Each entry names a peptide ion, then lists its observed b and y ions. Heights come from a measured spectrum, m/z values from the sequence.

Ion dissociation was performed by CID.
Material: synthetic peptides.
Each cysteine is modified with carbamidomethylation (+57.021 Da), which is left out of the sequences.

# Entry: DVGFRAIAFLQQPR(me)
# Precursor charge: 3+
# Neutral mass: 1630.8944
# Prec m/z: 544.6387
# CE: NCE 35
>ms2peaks
189.135 (5) = y1, 215.103 (9) = b2, 272.124 (7) = b3, 286.187 (33) = y2, 288.150 (2) = b5^2, 323.669 (1) = b6^2, 328.198 (11) = y5^2, 380.211 (6) = b7^2, 401.732 (26) = y6^2, 414.246 (44) = y3
415.730 (16) = b8^2, 419.193 (1) = b4, 437.251 (8) = y7^2, 489.264 (46) = b9^2, 493.793 (2) = y8^2, 529.311 (5) = y9^2, 575.294 (2) = b5, 607.362 (4) = y10^2, 609.835 (37) = b11^2, 646.331 (2) = b6
655.389 (16) = y5, 673.864 (49) = b12^2, 680.896 (10) = y11^2, 709.407 (100) = y12^2, 722.391 (2) = b13^2, 759.415 (11) = b7, 802.457 (10) = y6, 830.452 (15) = b8, 873.494 (6) = y7, 977.520 (26) = b9
1090.604 (7) = b10

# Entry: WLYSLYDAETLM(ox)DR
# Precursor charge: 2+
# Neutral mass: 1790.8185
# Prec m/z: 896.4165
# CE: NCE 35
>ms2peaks
290.146 (2) = y2, 300.171 (7) = b2, 437.181 (12) = y3, 463.234 (7) = b3, 483.713 (3) = y8^2, 550.265 (15) = y4, 621.787 (1) = y10^2, 651.313 (34) = y5, 663.350 (14) = b5, 746.835 (20) = y12^2
780.356 (22) = y6, 803.377 (1) = y13^2, 826.413 (13) = b6, 851.393 (26) = y7, 941.440 (9) = b7, 966.420 (49) = y8, 1012.477 (6) = b8, 1129.483 (100) = y9, 1141.520 (10) = b9, 1242.568 (20) = y10
1329.599 (31) = y11, 1355.652 (4) = b11, 1492.662 (25) = y12, 1502.687 (3) = b12, 1617.714 (3) = b13

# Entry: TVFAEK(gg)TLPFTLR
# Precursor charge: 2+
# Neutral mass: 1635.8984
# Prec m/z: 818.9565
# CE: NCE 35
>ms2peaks
288.203 (2) = y2, 348.192 (3) = b3, 389.251 (4) = y3, 419.229 (1) = b4, 536.319 (4) = y4, 545.324 (2) = y8^2, 548.271 (2) = b5, 609.846 (2) = y9^2, 633.372 (100) = y5, 645.364 (10) = y10^2
718.898 (38) = y11^2, 746.456 (21) = y6, 768.433 (1) = y12^2, 790.409 (14) = b6, 847.504 (27) = y7, 891.457 (6) = b7, 1004.541 (35) = b8, 1089.641 (11) = y8, 1101.594 (1) = b9, 1218.684 (8) = y9
1248.662 (2) = b10, 1289.721 (4) = y10, 1349.710 (2) = b11, 1436.790 (2) = y11, 1462.794 (4) = b12